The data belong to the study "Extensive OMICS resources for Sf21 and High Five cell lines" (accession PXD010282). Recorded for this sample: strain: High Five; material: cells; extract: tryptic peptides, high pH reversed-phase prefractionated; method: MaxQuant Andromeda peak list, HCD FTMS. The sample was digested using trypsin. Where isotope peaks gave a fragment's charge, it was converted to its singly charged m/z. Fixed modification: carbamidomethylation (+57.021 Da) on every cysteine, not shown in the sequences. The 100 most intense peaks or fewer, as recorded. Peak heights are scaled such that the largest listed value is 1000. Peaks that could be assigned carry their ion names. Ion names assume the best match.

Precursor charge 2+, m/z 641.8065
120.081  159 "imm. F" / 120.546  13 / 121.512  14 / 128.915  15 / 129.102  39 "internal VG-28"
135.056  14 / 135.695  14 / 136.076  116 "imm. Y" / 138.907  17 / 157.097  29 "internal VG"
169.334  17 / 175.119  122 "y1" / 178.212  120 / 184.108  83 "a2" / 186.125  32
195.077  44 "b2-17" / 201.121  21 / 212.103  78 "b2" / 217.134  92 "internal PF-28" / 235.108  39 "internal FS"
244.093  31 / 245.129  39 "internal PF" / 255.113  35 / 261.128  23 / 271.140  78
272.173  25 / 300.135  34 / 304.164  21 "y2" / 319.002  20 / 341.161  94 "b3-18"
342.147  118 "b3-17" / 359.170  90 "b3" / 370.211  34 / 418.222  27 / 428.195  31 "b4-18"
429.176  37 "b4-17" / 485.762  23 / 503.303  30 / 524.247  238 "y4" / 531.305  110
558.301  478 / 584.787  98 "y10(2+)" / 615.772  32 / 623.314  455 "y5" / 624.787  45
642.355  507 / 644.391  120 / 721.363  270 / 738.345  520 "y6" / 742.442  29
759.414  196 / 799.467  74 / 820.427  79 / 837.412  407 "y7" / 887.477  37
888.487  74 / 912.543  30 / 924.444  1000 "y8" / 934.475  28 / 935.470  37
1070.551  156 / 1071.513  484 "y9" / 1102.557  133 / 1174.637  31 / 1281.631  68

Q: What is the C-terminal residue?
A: R = arginine.

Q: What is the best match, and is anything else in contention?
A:
1. NPFSVDVGYER [0.99]